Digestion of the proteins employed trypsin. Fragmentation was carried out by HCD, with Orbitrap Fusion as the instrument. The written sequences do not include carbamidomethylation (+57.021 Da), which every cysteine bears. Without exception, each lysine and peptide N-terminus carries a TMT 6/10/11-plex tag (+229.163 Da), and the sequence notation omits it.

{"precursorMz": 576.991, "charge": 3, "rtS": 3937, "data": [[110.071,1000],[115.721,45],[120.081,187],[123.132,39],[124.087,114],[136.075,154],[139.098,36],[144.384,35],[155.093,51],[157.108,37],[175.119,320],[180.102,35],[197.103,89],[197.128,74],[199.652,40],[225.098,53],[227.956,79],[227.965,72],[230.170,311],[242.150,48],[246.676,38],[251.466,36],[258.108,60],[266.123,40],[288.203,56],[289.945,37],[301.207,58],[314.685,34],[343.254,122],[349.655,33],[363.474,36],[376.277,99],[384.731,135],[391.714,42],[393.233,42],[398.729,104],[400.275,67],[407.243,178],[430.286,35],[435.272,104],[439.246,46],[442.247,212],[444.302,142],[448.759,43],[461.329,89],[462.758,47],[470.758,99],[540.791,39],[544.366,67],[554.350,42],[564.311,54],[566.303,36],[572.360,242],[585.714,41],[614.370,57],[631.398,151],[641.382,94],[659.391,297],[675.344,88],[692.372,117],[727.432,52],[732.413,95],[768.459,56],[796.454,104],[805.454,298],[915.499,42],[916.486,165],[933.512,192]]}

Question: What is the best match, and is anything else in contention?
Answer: LTQSHQLQEFLR 99%

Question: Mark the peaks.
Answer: 175.119 -> y1+; 288.203 -> y2+; 435.272 -> y3+; 564.311 -> y4+; 692.372 -> y5+; 805.454 -> y6+; 933.512 -> y7+; 343.254 -> b1+; 444.302 -> b2+; 572.360 -> b3+; 659.391 -> b4+; 796.454 -> b5+; 398.729 -> b5++; 462.758 -> b6++; 157.108 -> y1-H2O+; 675.344 -> y5-NH3+; 915.499 -> y7-H2O+; 916.486 -> y7-NH3+; 554.350 -> b3-H2O+; 641.382 -> b4-H2O+; 544.366 -> a3+; 631.398 -> a4+; 768.459 -> a5+; 197.103 -> internal SH-CO; 225.098 -> internal SH; 242.150 -> internal QL; 258.108 -> internal QE; 266.123 -> internal HQ; 110.071 -> imm H; 120.081 -> imm F; 230.170 -> cleaved tag